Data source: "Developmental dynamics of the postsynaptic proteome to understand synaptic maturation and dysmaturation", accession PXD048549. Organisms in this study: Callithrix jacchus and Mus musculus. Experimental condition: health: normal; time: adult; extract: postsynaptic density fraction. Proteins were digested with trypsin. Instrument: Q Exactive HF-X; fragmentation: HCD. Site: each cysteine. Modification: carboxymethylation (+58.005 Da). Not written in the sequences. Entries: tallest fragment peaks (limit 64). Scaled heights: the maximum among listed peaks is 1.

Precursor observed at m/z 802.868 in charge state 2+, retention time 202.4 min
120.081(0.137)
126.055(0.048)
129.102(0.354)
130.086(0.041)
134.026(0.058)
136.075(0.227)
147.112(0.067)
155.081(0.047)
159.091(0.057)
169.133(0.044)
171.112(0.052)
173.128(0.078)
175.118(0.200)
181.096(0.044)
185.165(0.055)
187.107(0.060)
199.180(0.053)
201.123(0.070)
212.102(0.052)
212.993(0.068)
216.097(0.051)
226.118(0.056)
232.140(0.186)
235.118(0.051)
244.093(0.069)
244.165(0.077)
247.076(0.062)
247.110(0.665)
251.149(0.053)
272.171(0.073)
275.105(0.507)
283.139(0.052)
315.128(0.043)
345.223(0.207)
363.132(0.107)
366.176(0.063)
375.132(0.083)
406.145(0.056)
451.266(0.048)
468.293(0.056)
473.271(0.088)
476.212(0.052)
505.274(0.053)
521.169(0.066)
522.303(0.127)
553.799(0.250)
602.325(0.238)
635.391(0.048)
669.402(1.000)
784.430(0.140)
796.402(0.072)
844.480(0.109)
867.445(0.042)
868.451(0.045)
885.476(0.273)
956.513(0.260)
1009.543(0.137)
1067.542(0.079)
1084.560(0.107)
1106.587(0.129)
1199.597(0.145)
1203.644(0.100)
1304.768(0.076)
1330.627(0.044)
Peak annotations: 134.03 is a1; 171.11 is int LG; 175.12 is y1; 212.10 is int PN; 216.10 is int DQ-CO; 232.14 is y2; 244.09 is int DQ; 247.08 is int MD; 247.11 is a2; 275.11 is b2; 315.13 is int DQA; 345.22 is y3; 375.13 is int MDQ; 406.15 is b3; 521.17 is b4; 669.40 is y6; 784.43 is y7; 868.45 is y8-NH3; 885.48 is y8; 956.51 is y9; 1067.54 is y10-NH3; 1199.60 is y11; 1330.63 is y12
Sequence: CLMDQATDPNILGR (confidence 90%)
Mods: only the fixed ones | Calculated monoisotopic mass: 1603.7334 Da | Intensity explained: 54% | Backbone bonds with an ion: 10 of 13 | Protein match: DNA-dependent protein kinase catalytic subunit (PRKDC, A0A5F4W476) | Neutral mass: 1603.721 Da | Residues whose order the peaks leave open: C1-L2, P9-I11